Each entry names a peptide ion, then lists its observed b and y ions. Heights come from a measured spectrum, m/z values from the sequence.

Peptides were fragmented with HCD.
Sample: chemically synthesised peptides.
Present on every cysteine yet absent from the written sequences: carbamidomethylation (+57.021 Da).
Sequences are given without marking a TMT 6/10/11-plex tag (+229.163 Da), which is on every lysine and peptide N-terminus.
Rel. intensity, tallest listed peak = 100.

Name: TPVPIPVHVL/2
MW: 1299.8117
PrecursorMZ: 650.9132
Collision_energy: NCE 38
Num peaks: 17
132.102 2 y1
231.170 5 y2
331.218 26 b1
368.229 29 y3
428.271 1 b2
467.298 1 y4
527.339 68 b3
535.832 21 b8^2
564.350 11 y5
585.366 6 b9^2
624.392 7 b4
737.476 100 b5
774.487 3 y7
834.529 5 b6
933.597 71 b7
970.608 1 y9
1070.656 1 b8

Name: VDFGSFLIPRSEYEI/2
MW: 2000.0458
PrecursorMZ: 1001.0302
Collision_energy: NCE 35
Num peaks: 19
329.239 34 b1
444.266 100 b2
591.334 14 b3
648.355 11 b4
681.393 5 b10^2
735.387 17 b5
789.430 15 b12^2
870.962 5 b13^2
882.456 27 b6
893.436 31 y7
935.483 10 b14^2
995.540 41 b7
1006.520 7 y8
1108.624 29 b8
1119.604 6 y9
1266.673 5 y10
1353.705 3 y11
1410.726 6 y12
1557.795 9 y13

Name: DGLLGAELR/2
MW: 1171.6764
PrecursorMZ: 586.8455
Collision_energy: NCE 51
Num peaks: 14
175.119 100 y1
288.203 56 y2
345.197 39 b1
402.219 71 b2
417.246 3 y3
515.303 84 b3
545.304 6 y5
628.387 28 b4
658.388 4 y6
685.408 56 b5
756.445 9 b6
771.472 1 y7
828.494 13 y8
885.488 2 b7

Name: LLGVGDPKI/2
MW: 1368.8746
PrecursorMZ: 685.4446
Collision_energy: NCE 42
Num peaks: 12
343.254 41 b1
456.338 18 b2
489.360 5 y2
513.360 20 b3
586.413 100 y3
612.428 10 b4
669.450 6 b5
701.440 2 y4
758.461 5 y5
784.477 47 b6
914.551 5 y7
1027.635 4 y8

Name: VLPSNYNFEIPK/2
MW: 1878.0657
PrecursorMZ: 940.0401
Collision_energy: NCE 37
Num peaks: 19
329.239 61 b1
376.276 11 y1
442.323 49 b2
473.328 100 y2
539.375 1 b3
586.413 11 y3
626.407 3 b4
715.455 5 y4
740.450 9 b5
862.524 3 y5
903.514 4 b6
976.567 3 y6
1017.557 6 b7
1139.630 1 y7
1164.625 3 b8
1293.668 12 b9
1406.752 4 b10
1437.758 5 y10
1550.842 1 y11

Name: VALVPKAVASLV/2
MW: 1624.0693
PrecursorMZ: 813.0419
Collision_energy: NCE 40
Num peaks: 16
231.170 6 y2
329.239 55 b1
400.276 74 b2
513.360 100 b3
533.873 30 b6^2
569.392 45 b7^2
612.428 71 b4
618.926 39 b8^2
654.444 29 b9^2
697.960 25 b10^2
754.502 5 b11^2
916.603 2 y7
1013.656 41 y8
1112.724 6 y9
1225.808 1 y10
1296.845 4 y11

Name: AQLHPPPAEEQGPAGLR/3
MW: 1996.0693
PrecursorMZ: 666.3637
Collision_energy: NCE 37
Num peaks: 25
175.119 7 y1
301.207 9 b1
340.208 45 b4^2
345.224 3 y3
388.734 11 b5^2
429.266 52 b2
437.261 2 b6^2
513.314 5 y5
521.306 1 b8^2
542.350 94 b3
562.788 25 y11^2
570.336 13 y6
585.827 1 b9^2
611.315 100 y12^2
650.348 1 b10^2
659.841 32 y13^2
679.409 59 b4
698.394 10 y7
742.888 2 b12^2
827.437 9 y8
956.480 6 y9
1027.517 7 y10
1124.569 32 y11
1221.622 19 y12
1318.675 6 y13

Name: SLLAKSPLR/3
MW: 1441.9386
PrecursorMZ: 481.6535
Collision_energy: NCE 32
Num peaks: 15
175.119 80 y1
317.202 7 b1
385.256 4 y3
430.286 17 b2
450.795 6 y6^2
472.288 5 y4
486.336 61 b5^2
507.337 13 y7^2
529.852 91 b6^2
543.370 12 b3
563.879 18 y8^2
578.379 8 b7^2
614.407 12 b4
634.921 100 b8^2
900.583 4 y6

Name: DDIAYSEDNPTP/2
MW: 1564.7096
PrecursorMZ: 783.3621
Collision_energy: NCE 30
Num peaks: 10
116.071 28 y1
314.171 21 y3
460.224 28 b2
573.308 24 b3
644.345 65 b4
807.409 75 b5
894.441 29 b6
1023.483 12 b7
1138.510 64 b8
1252.553 100 b9

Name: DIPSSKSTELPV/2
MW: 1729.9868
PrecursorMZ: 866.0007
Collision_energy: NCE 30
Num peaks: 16
215.139 13 y2
328.223 2 y3
345.197 14 b1
458.281 16 b2
543.832 2 b6^2
587.348 3 b7^2
637.364 1 y10^2
637.871 5 b8^2
702.393 64 b9^2
758.935 100 b10^2
807.461 5 b11^2
1273.720 8 y10
1274.736 3 b8
1386.804 2 y11
1403.778 2 b9
1516.862 2 b10

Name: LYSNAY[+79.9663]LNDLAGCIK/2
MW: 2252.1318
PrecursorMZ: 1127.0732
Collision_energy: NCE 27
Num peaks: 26
343.254 45 b1
376.276 100 y1
489.360 19 y2
506.318 41 b2
593.350 21 b3
649.390 11 y3
706.412 43 y4
707.393 27 b4
777.449 26 y5
778.430 23 b5
890.533 61 y6
1005.560 13 y7
1021.459 19 b6
1119.603 25 y8
1134.543 14 b7
1232.687 13 y9
1248.586 10 b8
1363.613 35 b9
1475.717 10 y10
1476.697 14 b10
1546.754 11 y11
1547.734 18 b11
1747.829 8 y13
1764.786 9 b13
1877.871 14 b14
1910.892 11 y14

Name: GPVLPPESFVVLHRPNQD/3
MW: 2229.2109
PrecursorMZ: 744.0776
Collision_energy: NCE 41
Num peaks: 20
262.103 1 y2
287.192 7 b1
383.683 2 y6^2
384.244 3 b2
473.199 7 y4
483.313 55 b3
596.397 100 b4
629.300 9 y5
693.450 1 b5
766.359 17 y6
879.443 15 y7
919.545 2 b7
978.512 15 y8
1006.577 5 b8
1077.580 6 y9
1153.646 2 b9
1224.648 2 y10
1311.680 3 y11
1440.723 1 y12
1537.776 2 y13

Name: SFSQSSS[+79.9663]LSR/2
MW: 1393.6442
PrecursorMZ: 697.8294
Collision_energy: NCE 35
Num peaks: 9
175.119 100 y1
262.151 17 y2
317.202 43 b1
375.235 29 y3
464.271 27 b2
551.303 22 b3
679.361 36 b4
766.393 42 b5
853.425 8 b6